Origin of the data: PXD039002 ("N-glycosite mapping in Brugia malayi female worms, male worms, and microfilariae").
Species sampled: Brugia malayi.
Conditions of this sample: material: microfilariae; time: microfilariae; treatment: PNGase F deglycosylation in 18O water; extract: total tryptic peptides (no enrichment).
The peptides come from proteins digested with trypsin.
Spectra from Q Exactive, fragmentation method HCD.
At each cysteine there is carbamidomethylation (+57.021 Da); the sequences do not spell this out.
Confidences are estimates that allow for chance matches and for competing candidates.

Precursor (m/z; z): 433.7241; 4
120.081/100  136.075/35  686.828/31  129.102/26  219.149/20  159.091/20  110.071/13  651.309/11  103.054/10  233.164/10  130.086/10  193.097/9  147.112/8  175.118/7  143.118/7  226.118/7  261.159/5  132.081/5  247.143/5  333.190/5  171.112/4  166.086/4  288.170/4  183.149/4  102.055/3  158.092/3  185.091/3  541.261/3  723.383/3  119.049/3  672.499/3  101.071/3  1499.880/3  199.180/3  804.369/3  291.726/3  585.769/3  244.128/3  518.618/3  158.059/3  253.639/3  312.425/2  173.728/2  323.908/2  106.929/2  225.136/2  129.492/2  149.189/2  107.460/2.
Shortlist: {"IFVAGYDKDKDFWK": 0.99}
Modifications: none | Formula: C84H118N18O22 | Precursor mass error: +0.3 ppm | Explained intensity: 71% | Protein: ADP/ATP translocase (Bm5459, A0A0I9N461) | Protein positions: 117-130 | Organism: Brugia malayi | Precursor neutral mass: 1730.867 Da
Annotation:
147.112: y(1)
333.190: y(2)
723.383: y(5)
651.309: y(10)^2
686.828: y(11)^2
261.159: b(2)
129.102: y(1)-H2O
130.086: y(1)-NH3
233.164: a(2)
143.118: VA-CO internal
171.112: VA internal
219.149: FV-CO internal
244.128: DK internal
247.143: FV internal
120.081: immonium F
136.075: immonium Y
159.091: immonium W